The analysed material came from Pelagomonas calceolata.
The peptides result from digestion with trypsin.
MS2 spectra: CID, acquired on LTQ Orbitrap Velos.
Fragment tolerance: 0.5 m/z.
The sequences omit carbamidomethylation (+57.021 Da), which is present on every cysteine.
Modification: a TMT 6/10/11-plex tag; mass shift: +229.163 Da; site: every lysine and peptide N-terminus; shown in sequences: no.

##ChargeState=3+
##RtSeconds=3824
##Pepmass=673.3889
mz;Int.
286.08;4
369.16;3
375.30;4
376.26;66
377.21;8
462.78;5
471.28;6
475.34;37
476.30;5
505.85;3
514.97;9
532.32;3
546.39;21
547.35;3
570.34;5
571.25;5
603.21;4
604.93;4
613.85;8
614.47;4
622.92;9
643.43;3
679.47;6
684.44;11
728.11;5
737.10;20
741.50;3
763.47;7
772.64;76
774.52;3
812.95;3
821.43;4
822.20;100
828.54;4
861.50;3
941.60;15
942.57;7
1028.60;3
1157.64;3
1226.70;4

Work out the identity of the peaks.
b14^2 822.20
b13^2 772.64
y1 376.26
y2 475.34
y3 546.39
b12^2 737.10
b7 941.60
b4 684.44
b10^2 622.92
b8^2 514.97
b10-H2O^2 613.85
y1 13C 377.21
b13-H2O^2 763.47
b7 13C 942.57
b11^2 679.47
b7^2 471.28
b3 571.25
y2 13C 476.30
b9-H2O^2 570.34
b10-H2O 1226.70
b6 828.54
y5 774.52
b14-H2O^2 812.95
b9 1157.64
b5 741.50
b8-H2O^2 505.85
y6 861.50
y3 13C 547.35
y4-H2O 643.43
b8 1028.60

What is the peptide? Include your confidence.
VNQIGSLSESIDAVK, near certain, 99%

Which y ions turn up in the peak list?
y1, y2, y3, y5 and y6.

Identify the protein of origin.
phosphopyruvate hydratase (PCAL00307_LOCUS10991, A0A7S4E7G4), residues 385 to 399; number of other genes with the same peptide: 1.

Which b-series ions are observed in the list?
b3, b4, b5, b6, b7, b8, b9, b10, b11, b12, b13 and b14.